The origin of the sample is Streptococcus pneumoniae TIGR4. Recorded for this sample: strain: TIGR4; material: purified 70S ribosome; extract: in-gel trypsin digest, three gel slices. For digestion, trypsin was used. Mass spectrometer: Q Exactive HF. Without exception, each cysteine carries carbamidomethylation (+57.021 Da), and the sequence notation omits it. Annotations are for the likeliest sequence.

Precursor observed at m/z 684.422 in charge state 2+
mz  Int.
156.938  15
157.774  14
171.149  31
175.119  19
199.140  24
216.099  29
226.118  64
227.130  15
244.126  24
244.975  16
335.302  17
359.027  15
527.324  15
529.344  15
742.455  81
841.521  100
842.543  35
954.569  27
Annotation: y9 841.521 | y8 742.455 | a2 171.149 | internal-NT 216.099 | b2 199.140 | y1 175.119 | b5 527.324 | y5 529.344
Best match: VVNTLVGGVAGLLR
Match confidence: 0.90
Modified residues: none; Elemental formula: C61H110N18O17; Intensity explained: 56%; Cleavages seen: 5 of 13; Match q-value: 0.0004; Protein: Dihydrolipoyl dehydrogenase (SP_1161, A0A0H2UQ86); Taxon: Streptococcus pneumoniae; Measured neutral mass: 1366.829 Da